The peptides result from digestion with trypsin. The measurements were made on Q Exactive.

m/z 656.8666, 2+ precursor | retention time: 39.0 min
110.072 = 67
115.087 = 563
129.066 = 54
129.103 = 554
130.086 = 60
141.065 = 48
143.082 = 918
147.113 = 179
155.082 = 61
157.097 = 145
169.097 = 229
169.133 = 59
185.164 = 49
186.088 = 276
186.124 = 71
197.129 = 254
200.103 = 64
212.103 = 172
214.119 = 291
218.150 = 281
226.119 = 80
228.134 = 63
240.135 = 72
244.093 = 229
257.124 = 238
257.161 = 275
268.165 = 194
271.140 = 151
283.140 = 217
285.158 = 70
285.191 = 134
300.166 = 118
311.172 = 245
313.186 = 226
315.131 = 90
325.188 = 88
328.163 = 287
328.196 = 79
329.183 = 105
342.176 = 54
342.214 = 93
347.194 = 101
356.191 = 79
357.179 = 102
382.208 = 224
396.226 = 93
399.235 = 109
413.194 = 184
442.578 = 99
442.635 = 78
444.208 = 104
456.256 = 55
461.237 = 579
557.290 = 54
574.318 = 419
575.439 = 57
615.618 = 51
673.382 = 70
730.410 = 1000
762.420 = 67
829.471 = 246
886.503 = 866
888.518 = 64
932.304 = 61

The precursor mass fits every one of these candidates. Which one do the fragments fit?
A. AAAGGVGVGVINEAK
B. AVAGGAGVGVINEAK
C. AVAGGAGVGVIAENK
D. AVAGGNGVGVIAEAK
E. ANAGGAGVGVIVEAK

A, peptide AAAGGVGVGVINEAK.

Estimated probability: 99%
Explained peaks:
- 147.113: y1 +K
- 218.150: y2 +A
- 347.194: y3 +E
- 461.237: y4 +N
- 574.318: y5 +I
- 673.382: y6 +V
- 730.410: y7 +G
- 829.471: y8 +V
- 886.503: y9 +G
- 143.082: b2 +AA
- 214.119: b3 +A
- 271.140: b4 +G
- 328.163: b5 +G
- 129.103: y1-H2O
- 130.086: y1-NH3
- 329.183: y3-H2O
- 444.208: y4-NH3
- 557.290: y5-NH3
- 115.087: a2
- 186.124: a3
- 300.166: a5
- 129.066: int(AG)
- 157.097: int(GV)
- 186.088: int(AGG)
- 200.103: int(AAG)
- 228.134: int(IN)
- 244.093: int(NE)
- 257.124: int(AAGG)
- 285.158: int(AGGV)
- 313.186: int(GVGV)
- 315.131: int(NEA)
- 357.179: int(INE)